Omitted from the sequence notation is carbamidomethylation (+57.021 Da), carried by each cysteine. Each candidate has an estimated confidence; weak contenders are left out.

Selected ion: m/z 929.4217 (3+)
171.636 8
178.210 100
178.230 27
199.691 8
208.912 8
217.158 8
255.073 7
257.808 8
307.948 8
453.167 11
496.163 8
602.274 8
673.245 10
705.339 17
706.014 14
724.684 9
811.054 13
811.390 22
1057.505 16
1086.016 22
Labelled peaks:
673.245 → b6
811.054 → y20^3+
811.390 → y20^3+ isotope
1057.505 → y17^2+
1086.016 → y18^2+
Best match: (pyro)-QEDPYGPQTK(gg)EVNEQTHFASMPR (0.60)
Observed mass: 2785.243 Da

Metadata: In terms of species, the sample is from Homo sapiens. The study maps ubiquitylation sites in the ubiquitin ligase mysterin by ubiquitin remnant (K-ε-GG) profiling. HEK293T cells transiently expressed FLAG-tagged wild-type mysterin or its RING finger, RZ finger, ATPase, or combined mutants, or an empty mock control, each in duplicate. Conditions of this sample: strain: HEK293T; material: cells; genotype: mysterin RING finger mutant (H4014N) overexpression; extract: K-ε-GG ubiquitin remnant peptide enrichment. Proteolytic enzyme: trypsin. Instrument used: Orbitrap Fusion Lumos. Fragmentation used: HCD.